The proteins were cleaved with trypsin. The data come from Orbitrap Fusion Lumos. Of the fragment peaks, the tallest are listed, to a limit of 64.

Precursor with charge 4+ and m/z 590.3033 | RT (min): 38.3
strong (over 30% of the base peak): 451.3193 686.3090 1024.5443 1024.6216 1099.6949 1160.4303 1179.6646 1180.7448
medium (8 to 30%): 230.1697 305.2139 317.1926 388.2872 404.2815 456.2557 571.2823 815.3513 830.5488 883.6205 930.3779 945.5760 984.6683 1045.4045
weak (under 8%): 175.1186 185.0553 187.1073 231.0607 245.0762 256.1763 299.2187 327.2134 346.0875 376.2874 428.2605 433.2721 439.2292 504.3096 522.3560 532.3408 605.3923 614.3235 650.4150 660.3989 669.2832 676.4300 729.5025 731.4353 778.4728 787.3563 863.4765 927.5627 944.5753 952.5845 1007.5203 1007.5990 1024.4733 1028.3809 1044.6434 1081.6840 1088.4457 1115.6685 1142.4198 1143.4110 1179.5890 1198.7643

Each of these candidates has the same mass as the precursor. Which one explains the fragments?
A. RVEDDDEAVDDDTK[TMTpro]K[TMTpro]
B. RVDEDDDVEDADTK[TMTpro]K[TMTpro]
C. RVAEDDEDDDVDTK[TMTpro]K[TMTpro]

Answer: C
Number of matched b and y ions: 6 for A, 5 for B and 14 for C.

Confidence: 99%
What each peak is: 231.0607 internal-DD | 245.0762 internal-ED | 256.1763 b2 | 299.2187 a3 | 305.2139 intact tag | 327.2134 b3 | 346.0875 internal-DDD | 428.2605 a4 | 439.2292 b4-17 | 451.3193 y1 | 456.2557 b4 | 571.2823 b5 | 669.2832 b6-17 | 686.3090 b6 | 787.3563 a7 | 815.3513 b7 | 883.6205 y2 | 930.3779 b8 | 984.6683 y3 | 1028.3809 b9-17 | 1045.4045 b9 | 1081.6840 y4-18 | 1099.6949 y4 | 1142.4198 b10-18 | 1143.4110 b10-17 | 1160.4303 b10 | 1180.7448 y5-18 | 1198.7643 y5